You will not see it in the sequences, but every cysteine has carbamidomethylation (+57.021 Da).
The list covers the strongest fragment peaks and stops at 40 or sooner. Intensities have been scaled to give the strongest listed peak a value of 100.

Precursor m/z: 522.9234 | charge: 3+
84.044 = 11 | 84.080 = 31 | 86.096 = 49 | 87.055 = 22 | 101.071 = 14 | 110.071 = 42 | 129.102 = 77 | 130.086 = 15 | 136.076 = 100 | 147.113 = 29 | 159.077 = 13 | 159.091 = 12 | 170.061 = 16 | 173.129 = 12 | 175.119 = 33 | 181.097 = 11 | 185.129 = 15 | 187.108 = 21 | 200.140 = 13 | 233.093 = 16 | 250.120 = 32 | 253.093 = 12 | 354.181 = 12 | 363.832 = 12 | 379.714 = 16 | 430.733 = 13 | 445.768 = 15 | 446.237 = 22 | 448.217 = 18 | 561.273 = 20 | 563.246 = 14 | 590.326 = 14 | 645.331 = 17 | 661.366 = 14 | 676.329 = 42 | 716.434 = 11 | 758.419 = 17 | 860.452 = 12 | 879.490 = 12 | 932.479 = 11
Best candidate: NYSADHYLQEAKK (strong)
PTMs: none | Precursor error: +0.6 ppm | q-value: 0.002 | From protein: AF4/FMR2 family member 4 (AFF4, Q9UHB7) | Position in protein: 912-924 | Protein's organism: Homo sapiens | Precursor neutral mass: 1565.748 Da | Order not shown by the fragments: N1-Y2, S3-H6, L8-K12
Annotation:
- imm(E-H2O), 84.044
- imm(K-NH3), 84.080
- imm(L/I), 86.096
- a1, 87.055
- imm(Q), 101.071
- imm(H), 110.071
- y1-H2O, 129.102
- y1-NH3, 130.086
- imm(Y), 136.076
- y1, 147.113
- a2, 250.120
- y11 2+, 645.331
- y6, 716.434
- y7, 879.490

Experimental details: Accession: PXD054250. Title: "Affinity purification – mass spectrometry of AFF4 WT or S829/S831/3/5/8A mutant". The sample under study is from Homo sapiens. Peptides were generated by digestion with trypsin. Run on Orbitrap Fusion Lumos. These are deconvoluted peaks, so an ion of higher charge, the precursor included, can appear at its 1+ m/z.